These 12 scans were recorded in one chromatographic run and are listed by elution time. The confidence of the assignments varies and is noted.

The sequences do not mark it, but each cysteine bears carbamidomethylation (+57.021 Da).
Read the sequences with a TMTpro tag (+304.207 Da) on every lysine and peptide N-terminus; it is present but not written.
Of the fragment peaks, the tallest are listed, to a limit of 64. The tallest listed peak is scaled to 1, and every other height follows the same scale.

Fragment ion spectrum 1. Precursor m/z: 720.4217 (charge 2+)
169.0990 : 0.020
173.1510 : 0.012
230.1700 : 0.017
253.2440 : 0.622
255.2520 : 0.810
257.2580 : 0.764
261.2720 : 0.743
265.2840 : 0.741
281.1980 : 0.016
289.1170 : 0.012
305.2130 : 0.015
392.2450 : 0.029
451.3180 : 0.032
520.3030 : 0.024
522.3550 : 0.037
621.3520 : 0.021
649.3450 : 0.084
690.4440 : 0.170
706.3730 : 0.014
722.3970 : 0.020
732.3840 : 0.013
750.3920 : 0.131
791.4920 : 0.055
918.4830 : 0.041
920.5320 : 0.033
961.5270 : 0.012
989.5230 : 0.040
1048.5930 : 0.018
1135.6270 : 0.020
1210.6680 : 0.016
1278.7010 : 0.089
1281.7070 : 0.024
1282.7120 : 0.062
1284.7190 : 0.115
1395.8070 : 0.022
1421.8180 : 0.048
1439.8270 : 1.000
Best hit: SQETPAAK, probability 90%
Theoretical neutral mass: 1438.8277 Da; Mass error: +0.8 ppm; Intensity explained: 30%
Peak assignments:
ion	m/z
y1	451.3180
y2	522.3550
y4	690.4440
y5	791.4920
y6	920.5320
y7	1048.5930
b1	392.2450
b2	520.3030
b3	649.3450
b4	750.3920
b6	918.4830
b7	989.5230
b4-H2O	732.3840
a3	621.3520
a4	722.3970
a7	961.5270
precursor	1439.8270
tag ion	305.2130

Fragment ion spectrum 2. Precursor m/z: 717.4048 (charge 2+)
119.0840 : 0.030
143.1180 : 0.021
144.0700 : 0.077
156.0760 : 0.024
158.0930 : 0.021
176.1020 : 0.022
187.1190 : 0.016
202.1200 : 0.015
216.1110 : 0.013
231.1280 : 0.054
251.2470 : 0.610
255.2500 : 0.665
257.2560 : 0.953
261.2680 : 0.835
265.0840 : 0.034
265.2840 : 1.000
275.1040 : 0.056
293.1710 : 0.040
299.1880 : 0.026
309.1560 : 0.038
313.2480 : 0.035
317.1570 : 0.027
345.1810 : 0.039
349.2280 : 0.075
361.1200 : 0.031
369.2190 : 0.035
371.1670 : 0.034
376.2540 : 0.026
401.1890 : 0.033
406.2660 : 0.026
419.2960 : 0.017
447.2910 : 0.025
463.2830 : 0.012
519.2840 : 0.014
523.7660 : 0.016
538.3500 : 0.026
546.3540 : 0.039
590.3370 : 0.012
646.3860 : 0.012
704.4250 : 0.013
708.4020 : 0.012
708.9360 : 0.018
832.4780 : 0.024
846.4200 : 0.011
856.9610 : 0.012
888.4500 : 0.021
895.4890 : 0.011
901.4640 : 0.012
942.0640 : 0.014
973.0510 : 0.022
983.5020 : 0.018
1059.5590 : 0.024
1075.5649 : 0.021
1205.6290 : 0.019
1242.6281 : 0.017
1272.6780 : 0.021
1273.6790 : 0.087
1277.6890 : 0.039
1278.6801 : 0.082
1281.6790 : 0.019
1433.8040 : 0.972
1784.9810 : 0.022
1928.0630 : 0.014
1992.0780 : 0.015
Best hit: AAVTGQNEAIR, probability 90%
Theoretical neutral mass: 1432.7959 Da; Mass error: -0.6 ppm; Intensity explained: 18%
Peak assignments:
ion	m/z
y8	888.4500
b1	376.2540
b2	447.2910
b3	546.3540
b5	704.4250
b6	832.4780
b8	1075.5649
y1-NH3	158.0930
a2	419.2960
precursor-H2O(2+)	708.4020
precursor	1433.8040

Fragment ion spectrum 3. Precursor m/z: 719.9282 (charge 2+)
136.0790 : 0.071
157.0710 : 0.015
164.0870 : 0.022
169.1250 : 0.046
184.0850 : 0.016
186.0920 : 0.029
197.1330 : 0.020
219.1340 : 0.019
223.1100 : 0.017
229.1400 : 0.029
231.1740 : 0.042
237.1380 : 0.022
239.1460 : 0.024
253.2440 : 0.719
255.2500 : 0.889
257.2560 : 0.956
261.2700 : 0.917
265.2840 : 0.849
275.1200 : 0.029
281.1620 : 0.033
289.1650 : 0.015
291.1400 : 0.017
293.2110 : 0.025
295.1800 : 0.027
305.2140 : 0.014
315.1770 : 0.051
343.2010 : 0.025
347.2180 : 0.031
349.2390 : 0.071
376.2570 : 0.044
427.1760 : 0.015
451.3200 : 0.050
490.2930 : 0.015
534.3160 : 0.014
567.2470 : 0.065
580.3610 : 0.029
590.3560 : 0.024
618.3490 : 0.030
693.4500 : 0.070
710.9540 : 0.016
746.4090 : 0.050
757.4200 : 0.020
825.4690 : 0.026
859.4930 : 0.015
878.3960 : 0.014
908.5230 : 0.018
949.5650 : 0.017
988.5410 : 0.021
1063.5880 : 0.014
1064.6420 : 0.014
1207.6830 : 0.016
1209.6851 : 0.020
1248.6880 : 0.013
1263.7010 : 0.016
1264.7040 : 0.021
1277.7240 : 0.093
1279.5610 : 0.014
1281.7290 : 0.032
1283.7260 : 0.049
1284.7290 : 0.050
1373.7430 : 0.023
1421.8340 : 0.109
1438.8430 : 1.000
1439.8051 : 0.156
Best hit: ANQQLEK, probability 90%
Theoretical neutral mass: 1437.8437 Da; Mass error: -1.3 ppm; Intensity explained: 19%
Peak assignments:
ion	m/z
y1	451.3200
y2	580.3610
y3	693.4500
y5	949.5650
y6	1063.5880
b1	376.2570
b2	490.2930
b3	618.3490
b4	746.4090
b5	859.4930
b6	988.5410
a3	590.3560
precursor	1438.8430
tag ion	305.2140

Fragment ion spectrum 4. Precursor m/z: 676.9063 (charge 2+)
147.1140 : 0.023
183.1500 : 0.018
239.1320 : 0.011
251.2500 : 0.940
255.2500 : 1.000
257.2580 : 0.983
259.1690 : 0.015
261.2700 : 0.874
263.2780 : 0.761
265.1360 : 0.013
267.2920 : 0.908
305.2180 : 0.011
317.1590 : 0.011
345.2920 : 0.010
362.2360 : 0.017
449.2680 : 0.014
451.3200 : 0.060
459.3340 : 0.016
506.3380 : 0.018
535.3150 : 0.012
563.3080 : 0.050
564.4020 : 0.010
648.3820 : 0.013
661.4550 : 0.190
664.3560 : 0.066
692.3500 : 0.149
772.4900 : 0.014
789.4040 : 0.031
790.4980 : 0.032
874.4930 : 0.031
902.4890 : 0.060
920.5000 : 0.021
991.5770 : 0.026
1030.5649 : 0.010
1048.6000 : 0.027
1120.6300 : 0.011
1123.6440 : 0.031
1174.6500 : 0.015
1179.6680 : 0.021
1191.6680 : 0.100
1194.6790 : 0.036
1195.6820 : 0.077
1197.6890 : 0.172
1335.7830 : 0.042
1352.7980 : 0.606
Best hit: GSNEPLK, probability 90%
Theoretical neutral mass: 1351.7957 Da; Mass error: +1.8 ppm; Intensity explained: 18%
Peak assignments:
ion	m/z
y1	451.3200
y2	564.4020
y3	661.4550
y4	790.4980
y6	991.5770
b1	362.2360
b2	449.2680
b3	563.3080
b4	692.3500
b5	789.4040
b6	902.4890
y4-H2O	772.4900
a3	535.3150
a4	664.3560
a6	874.4930
precursor	1352.7980

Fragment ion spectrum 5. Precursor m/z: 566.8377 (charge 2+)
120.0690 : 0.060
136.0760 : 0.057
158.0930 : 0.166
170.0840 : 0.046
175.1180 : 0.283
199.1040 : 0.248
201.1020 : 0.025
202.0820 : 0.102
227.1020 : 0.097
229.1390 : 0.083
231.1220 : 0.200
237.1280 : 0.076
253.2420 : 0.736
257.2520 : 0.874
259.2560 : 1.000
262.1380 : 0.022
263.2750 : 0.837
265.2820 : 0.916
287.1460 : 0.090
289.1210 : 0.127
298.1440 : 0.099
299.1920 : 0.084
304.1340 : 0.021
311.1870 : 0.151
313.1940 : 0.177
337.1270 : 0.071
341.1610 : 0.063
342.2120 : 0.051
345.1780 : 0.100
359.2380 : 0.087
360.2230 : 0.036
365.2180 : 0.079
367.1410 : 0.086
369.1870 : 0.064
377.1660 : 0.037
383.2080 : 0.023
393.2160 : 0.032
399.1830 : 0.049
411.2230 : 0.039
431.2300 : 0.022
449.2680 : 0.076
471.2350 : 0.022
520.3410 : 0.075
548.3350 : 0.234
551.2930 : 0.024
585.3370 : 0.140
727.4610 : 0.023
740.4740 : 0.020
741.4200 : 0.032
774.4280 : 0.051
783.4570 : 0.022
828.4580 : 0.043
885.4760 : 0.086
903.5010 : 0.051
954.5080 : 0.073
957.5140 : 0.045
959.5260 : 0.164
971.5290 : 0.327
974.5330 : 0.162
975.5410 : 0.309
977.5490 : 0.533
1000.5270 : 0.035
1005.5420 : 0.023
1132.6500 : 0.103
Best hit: SGVPEALR, probability 90%
Theoretical neutral mass: 1131.6573 Da; Mass error: +3.2 ppm; Intensity explained: 12%
Peak assignments:
ion	m/z
y1	175.1180
y3	359.2380
y5	585.3370
y7	741.4200
b2	449.2680
b3	548.3350
b5	774.4280
y1-NH3	158.0930
y3-NH3	342.2120
a3	520.3410

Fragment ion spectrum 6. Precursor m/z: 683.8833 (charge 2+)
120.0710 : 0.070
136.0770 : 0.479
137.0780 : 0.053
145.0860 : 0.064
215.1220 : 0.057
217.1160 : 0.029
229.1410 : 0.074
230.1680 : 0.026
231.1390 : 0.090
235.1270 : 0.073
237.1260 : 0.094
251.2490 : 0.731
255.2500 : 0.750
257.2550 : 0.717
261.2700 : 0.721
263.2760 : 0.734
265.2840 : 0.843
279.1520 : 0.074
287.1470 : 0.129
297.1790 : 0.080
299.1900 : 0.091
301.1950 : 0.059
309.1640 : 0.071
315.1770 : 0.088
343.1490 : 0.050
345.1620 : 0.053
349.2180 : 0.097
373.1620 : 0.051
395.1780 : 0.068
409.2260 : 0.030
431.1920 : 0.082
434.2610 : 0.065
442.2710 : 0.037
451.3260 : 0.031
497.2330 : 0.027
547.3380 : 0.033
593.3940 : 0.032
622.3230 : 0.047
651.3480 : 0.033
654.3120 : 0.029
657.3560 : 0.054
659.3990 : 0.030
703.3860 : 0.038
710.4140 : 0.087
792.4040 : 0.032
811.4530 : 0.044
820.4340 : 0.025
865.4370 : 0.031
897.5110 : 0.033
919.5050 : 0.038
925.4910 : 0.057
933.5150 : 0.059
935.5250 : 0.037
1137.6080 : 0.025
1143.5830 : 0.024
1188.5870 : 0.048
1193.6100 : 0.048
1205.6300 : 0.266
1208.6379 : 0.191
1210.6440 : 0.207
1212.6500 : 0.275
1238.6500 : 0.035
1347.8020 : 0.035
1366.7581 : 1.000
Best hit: EIYTNLGPR, probability 90%
Theoretical neutral mass: 1365.7577 Da; Mass error: -4.1 ppm; Intensity explained: 20%
Peak assignments:
ion	m/z
y4	442.2710
y6	657.3560
y7	820.4340
y8	933.5150
b1	434.2610
b2	547.3380
b3	710.4140
b4	811.4530
b5	925.4910
precursor	1366.7581
Y immonium	136.0770

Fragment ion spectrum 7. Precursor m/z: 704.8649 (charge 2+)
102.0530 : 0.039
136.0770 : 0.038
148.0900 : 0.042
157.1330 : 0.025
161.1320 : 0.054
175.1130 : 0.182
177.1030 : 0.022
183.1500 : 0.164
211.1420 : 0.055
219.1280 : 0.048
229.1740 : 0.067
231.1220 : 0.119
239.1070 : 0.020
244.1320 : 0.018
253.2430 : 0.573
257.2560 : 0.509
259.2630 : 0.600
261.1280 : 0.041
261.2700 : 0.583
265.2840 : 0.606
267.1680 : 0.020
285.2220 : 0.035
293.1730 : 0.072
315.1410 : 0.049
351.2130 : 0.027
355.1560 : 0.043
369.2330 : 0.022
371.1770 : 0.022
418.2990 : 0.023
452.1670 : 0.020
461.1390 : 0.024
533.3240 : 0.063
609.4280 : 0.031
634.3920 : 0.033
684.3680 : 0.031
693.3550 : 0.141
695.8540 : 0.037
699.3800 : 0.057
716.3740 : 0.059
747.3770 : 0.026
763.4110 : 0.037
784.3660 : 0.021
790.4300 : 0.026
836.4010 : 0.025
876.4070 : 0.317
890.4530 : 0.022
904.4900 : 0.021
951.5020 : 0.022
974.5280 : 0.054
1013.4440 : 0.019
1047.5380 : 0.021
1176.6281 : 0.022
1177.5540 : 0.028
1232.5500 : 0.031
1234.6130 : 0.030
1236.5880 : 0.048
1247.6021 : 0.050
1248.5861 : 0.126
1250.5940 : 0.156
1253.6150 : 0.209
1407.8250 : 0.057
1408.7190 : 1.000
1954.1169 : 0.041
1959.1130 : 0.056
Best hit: LDCPLAMER, probability 90%
Theoretical neutral mass: 1407.7175 Da; Mass error: -1.6 ppm; Intensity explained: 24%; Source protein: Vacuolar protein sorting-associated protein 28 homolog (Vps28, G3HWL5); Protein positions: 101-109; Organism: Cricetulus griseus
Peak assignments:
ion	m/z
y6	716.3740
y7	876.4070
b1	418.2990
b2	533.3240
b3	693.3550
b6	974.5280
b8	1234.6130
precursor-H2O(2+)	695.8540
precursor	1408.7190

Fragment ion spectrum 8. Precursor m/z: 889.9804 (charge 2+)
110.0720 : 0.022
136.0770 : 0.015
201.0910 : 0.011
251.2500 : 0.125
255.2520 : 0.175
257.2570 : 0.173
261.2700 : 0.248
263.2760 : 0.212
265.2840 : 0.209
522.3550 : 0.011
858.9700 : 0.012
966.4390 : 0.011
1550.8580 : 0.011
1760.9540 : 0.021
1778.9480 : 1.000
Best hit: EAEESYMLAK, probability 60%
Peak assignments:
ion	m/z
y2	522.3550
precursor	1778.9480
Y immonium	136.0770

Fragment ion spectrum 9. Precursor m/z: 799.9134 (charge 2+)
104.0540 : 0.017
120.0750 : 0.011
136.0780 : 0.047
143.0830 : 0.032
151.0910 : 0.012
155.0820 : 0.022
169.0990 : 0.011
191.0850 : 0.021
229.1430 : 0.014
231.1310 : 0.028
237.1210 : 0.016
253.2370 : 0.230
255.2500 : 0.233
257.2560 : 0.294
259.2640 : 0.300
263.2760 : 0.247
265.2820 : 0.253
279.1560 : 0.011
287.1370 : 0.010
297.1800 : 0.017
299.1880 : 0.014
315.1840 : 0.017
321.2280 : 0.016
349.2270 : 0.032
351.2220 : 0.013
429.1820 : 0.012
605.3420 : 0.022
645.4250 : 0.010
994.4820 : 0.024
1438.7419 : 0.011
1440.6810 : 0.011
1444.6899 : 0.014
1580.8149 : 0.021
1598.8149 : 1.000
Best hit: ISMENDYLGPR, probability 60%
Peak assignments:
ion	m/z
y5	605.3420
b6	994.4820
precursor	1598.8149
M immonium	104.0540
Y immonium	136.0780

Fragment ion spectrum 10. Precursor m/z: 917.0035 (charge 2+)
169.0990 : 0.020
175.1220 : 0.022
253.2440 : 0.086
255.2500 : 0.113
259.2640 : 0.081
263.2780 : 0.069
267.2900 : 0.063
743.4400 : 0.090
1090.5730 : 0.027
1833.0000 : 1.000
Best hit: ESAAQALDPAISVTR, probability 60%
Peak assignments:
ion	m/z
y1	175.1220
y7	743.4400
b8	1090.5730
precursor	1833.0000

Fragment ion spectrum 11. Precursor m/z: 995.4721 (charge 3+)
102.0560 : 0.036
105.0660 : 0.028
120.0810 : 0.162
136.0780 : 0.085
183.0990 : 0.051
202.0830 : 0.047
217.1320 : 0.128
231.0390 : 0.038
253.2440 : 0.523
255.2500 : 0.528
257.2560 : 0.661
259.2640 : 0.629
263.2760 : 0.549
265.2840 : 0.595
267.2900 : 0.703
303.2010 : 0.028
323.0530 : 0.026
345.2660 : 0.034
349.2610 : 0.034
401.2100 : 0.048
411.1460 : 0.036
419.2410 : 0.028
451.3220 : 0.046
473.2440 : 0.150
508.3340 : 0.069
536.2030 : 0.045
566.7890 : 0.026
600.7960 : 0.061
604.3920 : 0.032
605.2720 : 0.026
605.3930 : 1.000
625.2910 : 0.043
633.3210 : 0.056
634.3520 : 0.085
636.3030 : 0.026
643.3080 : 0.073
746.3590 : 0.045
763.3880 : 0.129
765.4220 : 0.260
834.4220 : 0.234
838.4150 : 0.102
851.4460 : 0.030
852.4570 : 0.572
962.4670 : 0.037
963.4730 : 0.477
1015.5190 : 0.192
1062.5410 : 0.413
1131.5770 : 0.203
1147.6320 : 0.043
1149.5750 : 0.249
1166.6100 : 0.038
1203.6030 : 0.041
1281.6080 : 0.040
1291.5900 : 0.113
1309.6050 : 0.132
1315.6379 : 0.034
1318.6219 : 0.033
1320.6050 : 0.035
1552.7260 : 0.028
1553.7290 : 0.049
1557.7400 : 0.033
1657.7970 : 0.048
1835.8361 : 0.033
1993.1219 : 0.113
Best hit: NSQEAEVSCPFIDSTYSCPGK, probability 90%
Theoretical neutral mass: 2983.4189 Da; Mass error: -8.2 ppm; Intensity explained: 46%
Peak assignments:
ion	m/z
y1	451.3220
y2	508.3340
y3	605.3930
y3(2+)	303.2010
y4	765.4220
y5	852.4570
y6	1015.5190
y8	1203.6030
y9	1318.6219
y12(2+)	838.4150
y13	1835.8361
b3	634.3520
b4	763.3880
b5	834.4220
b6	963.4730
b7	1062.5410
b8	1149.5750
b9	1309.6050
b11	1553.7290
y12-H2O	1657.7970
b4-NH3	746.3590
b8-H2O	1131.5770
b9-H2O	1291.5900
a9	1281.6080
E immonium	102.0560
F immonium	120.0810
Y immonium	136.0780

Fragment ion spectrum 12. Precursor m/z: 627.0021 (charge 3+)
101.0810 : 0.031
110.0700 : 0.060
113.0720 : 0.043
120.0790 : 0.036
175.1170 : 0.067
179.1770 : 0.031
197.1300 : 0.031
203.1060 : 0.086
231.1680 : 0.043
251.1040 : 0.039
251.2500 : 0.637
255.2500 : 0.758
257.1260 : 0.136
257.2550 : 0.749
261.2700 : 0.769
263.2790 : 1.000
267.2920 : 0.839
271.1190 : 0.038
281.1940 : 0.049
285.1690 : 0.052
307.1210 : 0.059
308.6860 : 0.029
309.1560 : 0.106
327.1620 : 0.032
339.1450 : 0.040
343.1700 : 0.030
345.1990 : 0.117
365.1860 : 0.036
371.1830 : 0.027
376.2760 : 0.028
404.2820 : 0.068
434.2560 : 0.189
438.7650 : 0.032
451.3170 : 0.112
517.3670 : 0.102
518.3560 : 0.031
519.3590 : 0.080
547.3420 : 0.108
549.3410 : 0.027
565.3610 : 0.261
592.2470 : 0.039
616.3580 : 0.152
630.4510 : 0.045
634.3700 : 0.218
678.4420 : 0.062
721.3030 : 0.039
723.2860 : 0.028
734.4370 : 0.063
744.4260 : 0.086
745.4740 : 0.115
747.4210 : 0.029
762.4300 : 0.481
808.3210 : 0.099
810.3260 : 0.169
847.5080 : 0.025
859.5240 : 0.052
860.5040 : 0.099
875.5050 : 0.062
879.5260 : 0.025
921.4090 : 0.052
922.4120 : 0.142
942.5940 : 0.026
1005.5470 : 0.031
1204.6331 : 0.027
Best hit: VLLDNVLSEEQCR, probability 90%
Theoretical neutral mass: 1877.9842 Da; Mass error: +0.2 ppm; Intensity explained: 7%; Source protein: procollagen-proline 3-dioxygenase (P3h2, A0A8C2MV81); Protein positions: 461-473; Organism: Cricetulus griseus
Peak assignments:
ion	m/z
y1	175.1170
y4	592.2470
y5	721.3030
y6	808.3210
y7	921.4090
b1	404.2820
b2	517.3670
b3	630.4510
b4	745.4740
b5	859.5240

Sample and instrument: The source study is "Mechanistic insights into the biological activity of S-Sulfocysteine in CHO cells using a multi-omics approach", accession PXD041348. The sample derives from Cricetulus griseus. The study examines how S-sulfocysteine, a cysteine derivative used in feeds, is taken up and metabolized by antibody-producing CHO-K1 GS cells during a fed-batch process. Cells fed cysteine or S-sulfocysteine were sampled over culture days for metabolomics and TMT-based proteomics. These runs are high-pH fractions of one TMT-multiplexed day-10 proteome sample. Conditions of this sample: run type: fraction series; strain: CHO-K1 GS; material: cells; extract: tryptic peptides, high pH reversed-phase fraction; fraction: fraction 2. The digest was prepared with trypsin. The experiment used timsTOF Pro as its mass spectrometer.